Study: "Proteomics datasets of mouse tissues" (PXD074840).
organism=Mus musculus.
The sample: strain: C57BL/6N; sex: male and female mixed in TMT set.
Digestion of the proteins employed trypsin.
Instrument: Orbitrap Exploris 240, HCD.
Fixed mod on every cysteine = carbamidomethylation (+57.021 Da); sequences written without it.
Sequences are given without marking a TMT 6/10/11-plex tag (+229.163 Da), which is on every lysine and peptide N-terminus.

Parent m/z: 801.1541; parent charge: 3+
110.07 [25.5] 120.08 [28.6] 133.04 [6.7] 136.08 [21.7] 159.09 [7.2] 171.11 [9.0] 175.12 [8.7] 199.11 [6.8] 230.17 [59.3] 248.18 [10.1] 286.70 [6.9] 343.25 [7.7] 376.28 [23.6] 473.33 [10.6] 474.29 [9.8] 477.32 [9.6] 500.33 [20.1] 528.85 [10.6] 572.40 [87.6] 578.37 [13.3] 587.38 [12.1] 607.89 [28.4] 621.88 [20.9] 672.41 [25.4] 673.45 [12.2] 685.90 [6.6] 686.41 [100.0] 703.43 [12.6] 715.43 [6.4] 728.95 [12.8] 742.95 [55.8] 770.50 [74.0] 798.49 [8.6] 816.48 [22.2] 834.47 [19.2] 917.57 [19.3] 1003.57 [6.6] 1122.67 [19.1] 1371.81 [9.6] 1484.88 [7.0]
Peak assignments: 120.08 imm F, 159.09 imm W, 171.11 int(PT-CO), 199.11 int(PT), 230.17 tag ion, 286.70 y3²⁺, 343.25 b1, 500.33 b5²⁺, 528.85 b6²⁺, 572.40 y3, 621.88 b7²⁺, 673.45 y4, 686.41 b8²⁺, 742.95 b9²⁺, 770.50 y5, 816.48 b10²⁺, 917.57 y6, 1371.81 b8, 1484.88 b9
Peptide call: IGKLEGWELFPTPKV (firm, 99%)
Modifications: only the fixed ones | Molecular formula: C107[13C]12H188N21[15N]3O27 | Theoretical neutral mass: 2400.4389 Da | Explained intensity: 66% | Bond coverage: 9 of 14 | Taxon: Mus musculus | Precursor neutral mass: 2400.440 Da | Stretches of unproven order: G2-E5, P13-V15